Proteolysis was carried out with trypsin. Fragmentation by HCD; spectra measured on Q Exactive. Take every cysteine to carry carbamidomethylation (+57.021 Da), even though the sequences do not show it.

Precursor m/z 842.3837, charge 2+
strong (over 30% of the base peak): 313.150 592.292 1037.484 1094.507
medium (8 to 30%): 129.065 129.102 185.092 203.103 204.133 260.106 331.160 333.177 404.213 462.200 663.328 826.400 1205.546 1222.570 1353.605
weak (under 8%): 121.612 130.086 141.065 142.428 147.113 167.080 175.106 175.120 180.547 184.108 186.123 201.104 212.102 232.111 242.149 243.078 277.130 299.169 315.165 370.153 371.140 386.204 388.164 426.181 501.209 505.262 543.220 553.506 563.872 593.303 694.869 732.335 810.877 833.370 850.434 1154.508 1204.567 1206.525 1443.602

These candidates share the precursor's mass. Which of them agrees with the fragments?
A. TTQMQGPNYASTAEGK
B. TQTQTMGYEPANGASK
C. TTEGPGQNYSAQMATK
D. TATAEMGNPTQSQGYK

Answer: A

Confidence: almost certain
Matched peaks:
mz,ion
1094.507,y11
313.150,b3-H2O
1037.484,y10
592.292,y6
1205.546,y12-NH3
204.133,y2
1353.605,y13
331.160,b3
185.092,b2-H2O
663.328,y7
1222.570,y12
462.200,b4
404.213,y4
260.106,QM internal
333.177,y3
129.102,y1-H2O
826.400,y8
203.103,b2
212.102,PN internal
315.165,y3-H2O
1204.567,y12-H2O
505.262,y5
732.335,y14-H2O^2
388.164,QMQ internal
186.123,y2-H2O
232.111,QM-CO internal
175.106,a2
833.370,precursor-H2O^2
386.204,y4-H2O
184.108,PN-CO internal
147.113,y1
130.086,y1-NH3